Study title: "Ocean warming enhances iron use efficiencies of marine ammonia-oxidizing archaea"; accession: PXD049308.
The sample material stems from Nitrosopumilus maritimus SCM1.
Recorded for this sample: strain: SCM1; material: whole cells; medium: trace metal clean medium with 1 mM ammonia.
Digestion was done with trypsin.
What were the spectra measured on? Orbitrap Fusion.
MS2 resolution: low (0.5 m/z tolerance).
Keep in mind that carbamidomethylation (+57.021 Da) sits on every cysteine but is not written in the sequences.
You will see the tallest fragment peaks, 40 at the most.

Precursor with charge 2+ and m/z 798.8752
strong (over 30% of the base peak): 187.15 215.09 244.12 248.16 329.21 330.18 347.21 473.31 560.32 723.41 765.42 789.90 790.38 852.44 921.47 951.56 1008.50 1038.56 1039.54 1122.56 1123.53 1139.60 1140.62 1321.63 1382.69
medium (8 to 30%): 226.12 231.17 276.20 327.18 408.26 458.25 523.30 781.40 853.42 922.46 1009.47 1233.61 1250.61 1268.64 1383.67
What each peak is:
248.16 → a2+
276.20 → b2+
329.21 → b3-H2O+
330.18 → b3-NH3+
347.21 → b3+
408.26 → y3+
458.25 → b4-NH3+
523.30 → y4+
765.42 → y6+
789.90 → prec-H2O++
921.47 → y8+
922.46 → y8+ iso1
1008.50 → y9+
1009.47 → y9+ iso1
1122.56 → y10+
1123.53 → y10+ iso1
1233.61 → y11-NH3+
1250.61 → y11+
1321.63 → y12+
Leading candidate: QFAQNSGVNQDNFK
P(correct): 99%
Close rivals: none close
Modified residues: none
Formula: C68H101N21O24
Share of listed intensity explained: 43%
Bond coverage: 8 of 13
Protein match: Aldo/keto reductase (Nmar_0937, A9A2C2)
Position in protein: 13-26
Neutral mass: 1595.736 Da